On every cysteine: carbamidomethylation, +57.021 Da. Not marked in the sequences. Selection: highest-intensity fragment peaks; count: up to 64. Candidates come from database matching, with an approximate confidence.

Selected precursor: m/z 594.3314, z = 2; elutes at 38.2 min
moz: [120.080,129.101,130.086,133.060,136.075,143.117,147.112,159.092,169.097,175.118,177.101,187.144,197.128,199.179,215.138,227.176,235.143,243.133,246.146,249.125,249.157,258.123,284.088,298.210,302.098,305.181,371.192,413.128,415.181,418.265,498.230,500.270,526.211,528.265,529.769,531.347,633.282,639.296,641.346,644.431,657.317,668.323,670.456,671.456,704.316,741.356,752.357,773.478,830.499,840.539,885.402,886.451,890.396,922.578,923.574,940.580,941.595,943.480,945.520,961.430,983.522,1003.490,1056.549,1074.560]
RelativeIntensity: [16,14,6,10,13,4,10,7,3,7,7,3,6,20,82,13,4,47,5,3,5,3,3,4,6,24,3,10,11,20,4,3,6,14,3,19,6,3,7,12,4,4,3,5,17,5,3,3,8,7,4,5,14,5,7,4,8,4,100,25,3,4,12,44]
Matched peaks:
* 129.101 = y1-H2O
* 130.086 = y1-NH3
* 147.112 = y1
* 199.179 = int(LL-CO)
* 215.138 = a2
* 227.176 = int(LL)
* 243.133 = b2
* 284.088 = int(EN(deam)G-H2O)
* 302.098 = int(EN(deam)G)
* 305.181 = y3
* 415.181 = b4
* 418.265 = y4
* 526.211 = b5-H2O
* 531.347 = y5
* 639.296 = b6-H2O
* 644.431 = y6
* 773.478 = y7
* 830.499 = y8
* 945.520 = y9
* 1056.549 = y10-H2O
* 1074.560 = y10
Candidate: IEN(deam)GELLISAK
Certainty: 0.99
Modified residues: deamidation on N3; Calculated monoisotopic mass: 1186.6445 Da; Error: +3.1 ppm; Share of listed intensity explained: 62%; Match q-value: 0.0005; Source protein: RSD-2 domain-containing protein (rsd-2, Q9XUE3); Location: 268-278; Order not fixed by the main ion series: S9-A10

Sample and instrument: Biological source: Caenorhabditis elegans. Sample details: material: embryos; treatment: heat stress (26 °C); extract: GFP-Trap immunoprecipitation. Digestion: trypsin. Data were collected with HCD fragmentation on Orbitrap Exploris 480.